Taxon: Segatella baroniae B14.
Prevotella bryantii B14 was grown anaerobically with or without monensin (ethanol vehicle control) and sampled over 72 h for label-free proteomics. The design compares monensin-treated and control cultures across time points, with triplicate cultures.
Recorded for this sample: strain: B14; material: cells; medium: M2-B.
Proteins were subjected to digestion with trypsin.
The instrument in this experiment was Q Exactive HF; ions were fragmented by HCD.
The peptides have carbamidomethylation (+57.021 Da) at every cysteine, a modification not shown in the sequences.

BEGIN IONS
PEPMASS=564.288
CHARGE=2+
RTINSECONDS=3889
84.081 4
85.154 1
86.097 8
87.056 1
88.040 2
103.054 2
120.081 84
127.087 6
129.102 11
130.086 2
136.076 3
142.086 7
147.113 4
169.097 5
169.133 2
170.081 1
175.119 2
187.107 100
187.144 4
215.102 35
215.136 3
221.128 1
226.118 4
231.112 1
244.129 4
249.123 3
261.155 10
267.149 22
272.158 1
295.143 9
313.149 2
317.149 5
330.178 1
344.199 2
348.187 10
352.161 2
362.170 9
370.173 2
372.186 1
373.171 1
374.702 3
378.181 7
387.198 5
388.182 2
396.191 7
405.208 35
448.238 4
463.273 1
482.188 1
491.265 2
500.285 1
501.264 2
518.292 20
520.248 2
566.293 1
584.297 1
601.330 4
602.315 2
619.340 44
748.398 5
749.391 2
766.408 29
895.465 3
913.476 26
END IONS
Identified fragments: y1 147.11; y2 261.16; y3 348.19; y4 405.21; y5 518.29; y6 619.34; y7 766.41; y8 913.48; b2 215.10; b3 362.17; y1-H2O 129.10; y1-NH3 130.09; y2-NH3 244.13; y3-H2O 330.18; y4-H2O 387.20; y4-NH3 388.18; y5-H2O 500.29; y5-NH3 501.26; y6-H2O 601.33; y6-NH3 602.32; y7-H2O 748.40; y7-H2O++ 374.70; y8-H2O 895.47; y8-H2O++ 448.24; a1 88.04; a2 187.11; TI-CO internal 187.14; TI internal 215.14; FT-CO internal 221.13; FT-H2O internal 231.11; FT internal 249.12; FF-CO internal 267.15; TIG internal 272.16; FF internal 295.14; IGSN internal 372.19; FFT-H2O internal 378.18; FFT internal 396.19; immonium K-NH3 84.08; immonium L/I 86.10; immonium N 87.06; immonium F 120.08
Likeliest peptide: DVFFTIGSNK
P(correct): 99%
Formula: C52H78N12O16; Calculated monoisotopic mass: 1126.5659 Da; Matched intensity: 90%; Cleavages seen: 8 of 9; Protein match: Major outer membrane protein OmpA (PBR_1963, D8DWD3); Residues: 272-281; Residues the ladder does not order: D1-V2